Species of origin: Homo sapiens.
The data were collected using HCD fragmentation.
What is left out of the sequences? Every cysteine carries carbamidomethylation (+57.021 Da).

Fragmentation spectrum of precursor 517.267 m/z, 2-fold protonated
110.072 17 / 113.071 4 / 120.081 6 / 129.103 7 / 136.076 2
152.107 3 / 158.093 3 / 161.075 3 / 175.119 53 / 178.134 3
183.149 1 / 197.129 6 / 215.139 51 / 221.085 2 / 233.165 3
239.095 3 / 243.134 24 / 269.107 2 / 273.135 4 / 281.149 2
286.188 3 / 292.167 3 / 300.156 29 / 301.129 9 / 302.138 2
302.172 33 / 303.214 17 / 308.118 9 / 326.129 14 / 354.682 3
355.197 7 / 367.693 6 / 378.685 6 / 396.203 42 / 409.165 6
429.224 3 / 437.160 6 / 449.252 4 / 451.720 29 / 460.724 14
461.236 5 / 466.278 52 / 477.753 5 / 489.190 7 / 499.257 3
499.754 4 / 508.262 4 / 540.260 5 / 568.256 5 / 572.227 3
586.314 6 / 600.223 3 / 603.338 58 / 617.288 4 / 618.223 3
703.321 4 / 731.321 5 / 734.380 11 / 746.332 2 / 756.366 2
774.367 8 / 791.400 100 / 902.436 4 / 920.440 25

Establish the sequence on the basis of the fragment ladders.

Precursor (2+) at m/z 517.267: neutral mass 1032.519 Da.

y-ion ladder, read starting at the C-terminus, from H2O plus a proton (19.018):
y1 175.119: +156.101 = R
y2 303.214: +128.095 = K
y3 466.278: +163.064 = Y
y4 603.338: +137.060 = H
y5 734.380: +131.042 = M
y6 791.400: +57.020 = G
y7 920.440: +129.040 = E
Interval from the last y ion to the full peptide (MH+): 113.09 = L/I

b ladder, read from the N-terminal end, beginning with a proton (1.007):
b2 243.134: +242.127 = possibly E + L/I, or K + N
b3 300.156: +57.022 = G
b5 568.256: +268.100 = possibly H + M
b6 731.321: +163.065 = Y
MH+ - H2O - last b ion: 284.20 = possibly K + R

So the match is LEGMHYKR, and its mass works out to 1032.517 Da. The masses do not tell L from I, so that choice is not read from the ladders.

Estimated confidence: 99%
Ions assigned:
ion	m/z
y1	175.12
y2	303.21
y3	466.28
y4	603.34
y4++	302.17
y5	734.38
y5++	367.69
y6	791.40
y6++	396.20
y7	920.44
y7++	460.72
b2	243.13
b3	300.16
b5	568.26
b6	731.32
y1-NH3	158.09
y2-NH3	286.19
y3-NH3	449.25
y4-NH3	586.31
y6-NH3	774.37
y7-H2O	902.44
y7-H2O++	451.72
a2	215.14
a5	540.26
a6	703.32
prec-H2O++	508.26
internal-MH	269.11
internal-HY-CO	273.14
internal-YK	292.17
internal-HY	301.13
internal-GMH	326.13
internal-HYK	429.22
internal-GMHY	489.19
immonium H	110.07
immonium Y	136.08